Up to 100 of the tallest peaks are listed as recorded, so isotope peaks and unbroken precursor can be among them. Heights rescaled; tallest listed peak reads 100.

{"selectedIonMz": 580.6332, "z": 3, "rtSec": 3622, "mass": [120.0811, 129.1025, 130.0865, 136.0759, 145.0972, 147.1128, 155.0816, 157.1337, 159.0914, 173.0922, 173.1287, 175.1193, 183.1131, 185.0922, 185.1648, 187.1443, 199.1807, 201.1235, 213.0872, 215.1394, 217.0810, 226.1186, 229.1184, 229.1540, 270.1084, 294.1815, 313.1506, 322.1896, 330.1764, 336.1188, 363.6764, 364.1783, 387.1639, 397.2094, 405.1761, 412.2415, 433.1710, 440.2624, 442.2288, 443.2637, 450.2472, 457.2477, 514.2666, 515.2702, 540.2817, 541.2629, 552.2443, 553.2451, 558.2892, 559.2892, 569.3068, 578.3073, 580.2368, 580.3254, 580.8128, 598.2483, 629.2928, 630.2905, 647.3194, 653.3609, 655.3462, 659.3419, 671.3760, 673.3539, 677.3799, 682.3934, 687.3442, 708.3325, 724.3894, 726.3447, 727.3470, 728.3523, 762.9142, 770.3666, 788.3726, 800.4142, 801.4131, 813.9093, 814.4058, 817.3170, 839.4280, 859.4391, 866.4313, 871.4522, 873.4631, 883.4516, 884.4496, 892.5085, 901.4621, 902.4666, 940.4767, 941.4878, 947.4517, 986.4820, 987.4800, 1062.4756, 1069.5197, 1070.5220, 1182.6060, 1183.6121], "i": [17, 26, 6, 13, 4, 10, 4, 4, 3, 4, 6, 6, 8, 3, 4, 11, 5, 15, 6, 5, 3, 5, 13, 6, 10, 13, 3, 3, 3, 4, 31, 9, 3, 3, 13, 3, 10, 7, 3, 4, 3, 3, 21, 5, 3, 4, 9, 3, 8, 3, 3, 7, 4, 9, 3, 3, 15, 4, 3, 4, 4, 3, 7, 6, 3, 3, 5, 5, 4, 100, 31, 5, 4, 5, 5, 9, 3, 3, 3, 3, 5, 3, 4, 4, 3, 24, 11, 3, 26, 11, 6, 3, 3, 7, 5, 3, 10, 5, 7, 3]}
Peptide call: LDSNKIETIPN[+0.9840]GYFK (near certain, 99%)
PTMs: deamidation on N11
Molecular formula: C79H122N18O26
Calculated mass: 1738.8778 Da
Precursor mass error: +0.0 ppm
Share of listed intensity explained: 72%
Protein: Prolargin (PRELP, P51888)
Position in protein: 249-263
Observed mass: 1738.878 Da
Order not fixed by the main ion series: S3-K5
Peak identities: 726.3447 [y6]; 727.3470 [y6 isotope]; 363.6764 [y6++]; 901.4621 [b8]; 129.1025 [y1-H2O]; 883.4516 [b8-H2O]; 514.2666 [y4]; 120.0811 [imm(F)]; 629.2928 [y5]; 201.1235 [a2]; 294.1815 [y2]; 136.0759 [imm(Y)]; 229.1184 [b2]; 187.1443 [internal TI-CO]; 884.4496 [b8-H2O isotope]; 902.4666 [b8 isotope]; 1069.5197 [y9]; 433.1710 [internal PN[+0.9840]GY]; 147.1128 [y1]; 270.1084 [internal PN[+0.9840]G]; 364.1783 [y6++ isotope]; 800.4142 [b7]; 558.2892 [b5]; 1182.6060 [y10]; 671.3760 [b6]; 213.0872 [internal PN[+0.9840]]; 130.0865 [y1-NH3]; 940.4767 [y8]; 728.3523 [y6 2nd isotope]; 215.1394 [internal TI]; 839.4280 [y7]; 515.2702 [y4 isotope]; 1070.5220 [y9 isotope]; 630.2905 [y5 isotope]; 443.2637 [internal SNKI]; 653.3609 [b6-H2O]; 541.2629 [b5-NH3]; 580.2368 [internal PN[+0.9840]GYF]; 336.1188 [internal N[+0.9840]GY]; 814.4058 [y14++ isotope]; 442.2288 [b8-H2O++]; 813.9093 [y14++]; 873.4631 [a8]; 457.2477 [y3]; 185.0922 [internal PN[+0.9840]-CO]; 1183.6121 [y10 isotope]; 540.2817 [b5-H2O]; 941.4878 [y8 isotope]; 330.1764 [internal SNK]; 559.2892 [b5 isotope]; 801.4131 [b7 isotope]

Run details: The sample derives from Homo sapiens. Sample conditions: material: lung tissue; clinical group: lung adenocarcinoma tumor; method: nanoLC-MS/MS, Q Exactive Plus, data-dependent, label-free. Fragmentation used: HCD.